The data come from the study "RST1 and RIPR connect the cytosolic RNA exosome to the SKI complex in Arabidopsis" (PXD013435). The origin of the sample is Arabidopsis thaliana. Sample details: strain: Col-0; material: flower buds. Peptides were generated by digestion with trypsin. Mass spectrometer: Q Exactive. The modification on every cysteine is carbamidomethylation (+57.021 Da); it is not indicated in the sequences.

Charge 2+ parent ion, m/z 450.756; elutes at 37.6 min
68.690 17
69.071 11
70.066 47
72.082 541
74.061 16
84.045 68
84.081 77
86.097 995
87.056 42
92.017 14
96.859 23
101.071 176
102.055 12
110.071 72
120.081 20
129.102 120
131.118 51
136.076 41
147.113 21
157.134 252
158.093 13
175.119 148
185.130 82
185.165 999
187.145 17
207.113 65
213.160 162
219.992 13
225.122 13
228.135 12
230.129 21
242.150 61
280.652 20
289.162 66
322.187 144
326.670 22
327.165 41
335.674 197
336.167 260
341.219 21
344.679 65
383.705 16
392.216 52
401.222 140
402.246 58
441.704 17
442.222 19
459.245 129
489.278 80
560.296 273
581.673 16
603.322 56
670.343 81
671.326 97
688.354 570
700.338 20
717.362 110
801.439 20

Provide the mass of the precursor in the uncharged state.
899.497 Da, calculated as (m/z − 1.00728) × 2.

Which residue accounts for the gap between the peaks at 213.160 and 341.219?
The spacing of 128.059 matches glutamine (Q), whose residue mass is 128.059.

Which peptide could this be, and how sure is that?
VIQTHFR
Assignment confidence: confident, 99%

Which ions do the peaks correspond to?
175.12,y1
322.19,y2
459.25,y3
560.30,y4
280.65,y4^2
688.35,y5
344.68,y5^2
801.44,y6
401.22,y6^2
213.16,b2
341.22,b3
158.09,y1-NH3
442.22,y3-NH3
670.34,y5-H2O
671.33,y5-NH3
335.67,y5-H2O^2
336.17,y5-NH3^2
392.22,y6-H2O^2
185.17,a2
242.15,int(IQ)
72.08,imm. V
74.06,imm. T
84.05,imm. Q-NH3
86.10,imm. L/I
101.07,imm. Q
110.07,imm. H
120.08,imm. F

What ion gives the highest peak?
At m/z 185.165: a2, corresponding to the first 2 residues (VI), charge 1+, minus CO.